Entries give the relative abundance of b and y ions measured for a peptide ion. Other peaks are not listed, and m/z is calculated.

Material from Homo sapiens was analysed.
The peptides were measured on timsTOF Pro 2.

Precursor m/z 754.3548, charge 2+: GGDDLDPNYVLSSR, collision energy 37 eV
* 345.104;19 <b4+>
* 349.183;38 <y3+>
* 458.188;23 <b5+>
* 462.267;48 <y4+>
* 561.336;30 <y5+>
* 573.215;35 <b6+>
* 724.399;25 <y6+>
* 784.311;30 <b8+>
* 838.442;30 <y7+>
* 935.495;100 <y8+>
* 947.374;25 <b9+>
* 1046.443;8 <b10+>
* 1050.521;53 <y9+>
* 1159.527;11 <b11+>
* 1163.605;21 <y10+>
* 1278.632;15 <y11+>

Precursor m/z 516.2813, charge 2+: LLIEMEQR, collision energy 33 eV
* 227.175;5 <b2+>
* 303.178;15 <y2+>
* 340.259;3 <b3+>
* 432.220;12 <y3+>
* 469.302;1 <b4+>
* 563.261;50 <y4+>
* 692.303;83 <y5+>
* 805.387;100 <y6+>
* 918.471;18 <y7+>

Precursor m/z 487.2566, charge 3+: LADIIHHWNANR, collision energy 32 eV
* 300.155;42 <b3+>
* 399.194;66 <y6++>
* 467.723;21 <y7++>
* 474.242;40 <y4+>
* 580.807;12 <y9++>
* 660.321;90 <y5+>
* 797.380;100 <y6+>
* 800.441;23 <b7+>
* 934.439;34 <y7+>
* 1047.523;22 <y8+>

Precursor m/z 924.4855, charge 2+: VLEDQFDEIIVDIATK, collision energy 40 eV
* 213.160;99 <b2+>
* 319.198;68 <y3+>
* 342.202;8 <b3+>
* 432.282;55 <y4+>
* 457.229;49 <b4+>
* 547.309;100 <y5+>
* 585.288;99 <b5+>
* 646.377;72 <y6+>
* 732.356;42 <b6+>
* 759.461;8 <y7+>
* 847.383;9 <b7+>
* 872.545;8 <y8+>
* 976.426;42 <b8+>
* 1001.588;50 <y9+>
* 1089.510;21 <b9+>
* 1116.615;31 <y10+>
* 1202.594;29 <b10+>
* 1263.683;71 <y11+>
* 1301.662;52 <b11+>
* 1391.742;35 <y12+>
* 1416.689;18 <b12+>
* 1506.769;33 <y13+>
* 1529.773;59 <b13+>
* 1635.811;9 <y14+>

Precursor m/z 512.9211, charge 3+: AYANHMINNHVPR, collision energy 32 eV
* 235.108;97 <b2+>
* 272.172;27 <y2+>
* 306.145;42 <b3+>
* 371.240;92 <y3+>
* 458.211;75 <b8++>
* 490.758;45 <y8++>
* 508.299;96 <y4+>
* 559.288;100 <y9++>
* 622.342;53 <y5+>
* 651.828;49 <y11++>
* 688.287;32 <b6+>
* 736.385;55 <y6+>
* 801.371;53 <b7+>
* 849.469;65 <y7+>
* 980.509;78 <y8+>
* 1029.457;13 <b9+>

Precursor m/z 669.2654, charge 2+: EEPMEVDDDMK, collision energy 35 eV
* 393.180;83 <y3+>
* 715.297;31 <b6+>
* 722.303;48 <y6+>
* 851.345;68 <y7+>
* 945.351;100 <b8+>
* 982.386;77 <y8+>
* 1079.438;79 <y9+>

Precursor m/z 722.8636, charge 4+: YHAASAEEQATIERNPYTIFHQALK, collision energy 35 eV
* 301.130;100 <b2+>
* 372.167;46 <b3+>
* 443.204;46 <b4+>
* 459.293;55 <y4+>
* 479.279;80 <y8++>
* 494.212;71 <b9++>
* 530.236;37 <b5+>
* 596.352;31 <y5+>
* 601.273;24 <b6+>
* 730.315;37 <b7+>
* 743.420;59 <y6+>
* 744.410;36 <y12++>
* 836.390;59 <b15++>
* 856.504;36 <y7+>
* 859.358;36 <b8+>
* 865.473;45 <y14++>
* 915.997;65 <y15++>
* 951.515;66 <y16++>
* 957.552;45 <y8+>
* 1015.545;62 <y17++>
* 1016.972;73 <b18++>
* 1180.106;63 <y20++>
* 1272.585;45 <b12+>

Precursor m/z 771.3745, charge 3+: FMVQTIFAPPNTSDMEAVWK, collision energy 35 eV
* 279.116;9 <b2+>
* 378.185;36 <b3+>
* 432.261;27 <y3+>
* 503.298;21 <y4+>
* 607.291;5 <b5+>
* 632.340;43 <y5+>
* 687.822;100 <y12++>
* 720.375;25 <b6+>
* 763.381;10 <y6+>
* 867.443;18 <b7+>
* 938.480;23 <b8+>
* 965.440;21 <y8+>
* 1066.487;27 <y9+>
* 1083.024;29 <y19++>
* 1277.583;18 <y11+>
* 1374.636;4 <y12+>
* 1445.673;11 <y13+>

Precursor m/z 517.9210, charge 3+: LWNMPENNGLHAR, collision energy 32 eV
* 300.171;60 <b2+>
* 383.215;62 <y3+>
* 414.214;83 <b3+>
* 496.299;92 <y4+>
* 504.254;61 <y9++>
* 553.320;62 <y5+>
* 569.775;85 <y10++>
* 667.363;11 <y6+>
* 781.406;80 <y7+>
* 910.449;100 <y8+>
* 1007.502;83 <y9+>

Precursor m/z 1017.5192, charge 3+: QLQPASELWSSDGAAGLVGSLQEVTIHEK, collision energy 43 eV
* 370.208;71 <b3+>
* 413.214;51 <y3+>
* 592.320;9 <y10++>
* 620.830;79 <y11++>
* 625.330;36 <b6+>
* 627.346;56 <y5+>
* 754.373;100 <b7+>
* 855.457;42 <y7+>
* 867.457;23 <b8+>
* 955.995;82 <y19++>
* 983.516;26 <y8+>
* 1092.550;35 <y21++>
* 1149.092;54 <y22++>
* 1213.614;76 <y23++>
* 1240.653;55 <y11+>
* 1339.722;39 <y12+>
* 1341.174;54 <y26++>
* 1405.204;52 <y27++>

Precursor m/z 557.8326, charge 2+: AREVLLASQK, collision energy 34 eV
* 362.203;100 <y3+>
* 433.241;45 <y4+>
* 546.325;79 <y5+>
* 569.341;39 <b5+>
* 682.425;66 <b6+>
* 753.462;27 <b7+>
* 840.494;37 <b8+>
* 887.520;85 <y8+>
* 968.552;26 <b9+>